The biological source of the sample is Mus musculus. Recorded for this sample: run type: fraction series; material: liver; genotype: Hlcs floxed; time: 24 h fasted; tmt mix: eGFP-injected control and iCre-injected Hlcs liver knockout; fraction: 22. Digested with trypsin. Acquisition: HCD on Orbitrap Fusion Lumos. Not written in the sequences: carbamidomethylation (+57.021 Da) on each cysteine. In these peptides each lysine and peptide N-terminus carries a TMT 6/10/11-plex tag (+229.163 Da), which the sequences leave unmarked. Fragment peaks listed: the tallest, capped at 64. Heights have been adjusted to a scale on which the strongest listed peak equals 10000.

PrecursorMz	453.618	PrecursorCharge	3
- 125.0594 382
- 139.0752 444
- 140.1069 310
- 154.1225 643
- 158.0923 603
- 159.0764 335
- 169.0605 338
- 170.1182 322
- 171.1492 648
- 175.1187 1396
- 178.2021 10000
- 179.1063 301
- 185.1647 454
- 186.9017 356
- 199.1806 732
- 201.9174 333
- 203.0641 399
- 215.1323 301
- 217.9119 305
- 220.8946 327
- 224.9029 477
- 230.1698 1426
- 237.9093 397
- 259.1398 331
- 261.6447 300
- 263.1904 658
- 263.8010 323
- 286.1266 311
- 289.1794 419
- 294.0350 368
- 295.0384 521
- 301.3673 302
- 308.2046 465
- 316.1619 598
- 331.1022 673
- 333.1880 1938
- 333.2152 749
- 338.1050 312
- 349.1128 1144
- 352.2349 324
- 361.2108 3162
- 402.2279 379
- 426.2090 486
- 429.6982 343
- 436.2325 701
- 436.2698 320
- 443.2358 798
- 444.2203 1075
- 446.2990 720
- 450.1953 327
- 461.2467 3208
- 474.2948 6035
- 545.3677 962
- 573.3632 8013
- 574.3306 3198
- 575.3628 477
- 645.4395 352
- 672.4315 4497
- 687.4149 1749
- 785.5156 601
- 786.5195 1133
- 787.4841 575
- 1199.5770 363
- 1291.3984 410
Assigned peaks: 158.09 -> y1-NH3; 159.08 -> internal GT; 175.12 -> y1; 230.17 -> intact tag; 259.14 -> y2-NH3; 316.16 -> y3-NH3; 333.19 -> y3; 333.22 -> a1; 361.21 -> b1; 443.24 -> y4-H2O; 444.22 -> y4-NH3; 446.30 -> a2; 461.25 -> y4; 474.29 -> b2; 545.37 -> a3; 573.36 -> b3; 574.33 -> y5; 672.43 -> b4; 687.41 -> y6; 785.52 -> b5
Sequence: MLVVLLQGTR (firm)
Cleavages seen: 8 of 9
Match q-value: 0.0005
Precursor neutral mass: 1357.832 Da